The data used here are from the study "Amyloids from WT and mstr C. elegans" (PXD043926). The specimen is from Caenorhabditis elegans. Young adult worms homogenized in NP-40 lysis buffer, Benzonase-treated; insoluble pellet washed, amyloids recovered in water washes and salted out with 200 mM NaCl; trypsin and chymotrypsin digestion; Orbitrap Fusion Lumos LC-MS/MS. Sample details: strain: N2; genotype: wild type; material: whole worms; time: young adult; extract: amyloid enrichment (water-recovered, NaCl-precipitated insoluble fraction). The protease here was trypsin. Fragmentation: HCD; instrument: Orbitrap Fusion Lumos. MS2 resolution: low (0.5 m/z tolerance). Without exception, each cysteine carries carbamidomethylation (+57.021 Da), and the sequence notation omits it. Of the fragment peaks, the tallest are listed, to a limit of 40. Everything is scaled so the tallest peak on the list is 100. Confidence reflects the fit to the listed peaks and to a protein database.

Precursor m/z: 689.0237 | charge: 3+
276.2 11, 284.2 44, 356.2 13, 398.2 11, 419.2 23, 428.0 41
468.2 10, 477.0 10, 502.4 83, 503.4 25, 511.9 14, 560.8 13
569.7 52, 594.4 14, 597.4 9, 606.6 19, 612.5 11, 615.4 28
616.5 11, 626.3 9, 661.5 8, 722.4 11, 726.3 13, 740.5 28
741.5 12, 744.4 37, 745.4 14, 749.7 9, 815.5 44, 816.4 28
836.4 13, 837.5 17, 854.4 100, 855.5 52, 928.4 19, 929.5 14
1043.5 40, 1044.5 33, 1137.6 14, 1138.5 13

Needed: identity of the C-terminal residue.
Residue: lysine (K).

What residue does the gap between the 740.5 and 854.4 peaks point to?
The residue mass of asparagine (N) is 114.0, which matches the gap of 113.9.

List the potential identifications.
  EGVRVAQNPADLAELPEEK [99%]

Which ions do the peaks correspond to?
  276.2 y2
  502.4 y4
  615.4 y5
  744.4 y6
  815.5 y7
  928.4 y8
  1043.5 y9
  606.6 y11^2+
  612.5 b6
  740.5 b7
  854.4 b8
  428.0 b8^2+
  511.9 b10^2+
  1137.6 b11
  569.7 b11^2+
  661.5 b13^2+
  594.4 b6-H2O
  722.4 b7-H2O
  836.4 b8-H2O
  837.5 b8-NH3
  597.4 y11-H2O^2+ or y5-H2O
  726.3 b14^2+ or y6-H2O
  503.4 y4 isotope
  616.5 y5 isotope
  741.5 b7 isotope
  745.4 y6 isotope
  816.4 y7 isotope
  855.5 b8 isotope
  929.5 y8 isotope
  1044.5 y9 isotope
  1138.5 b11 isotope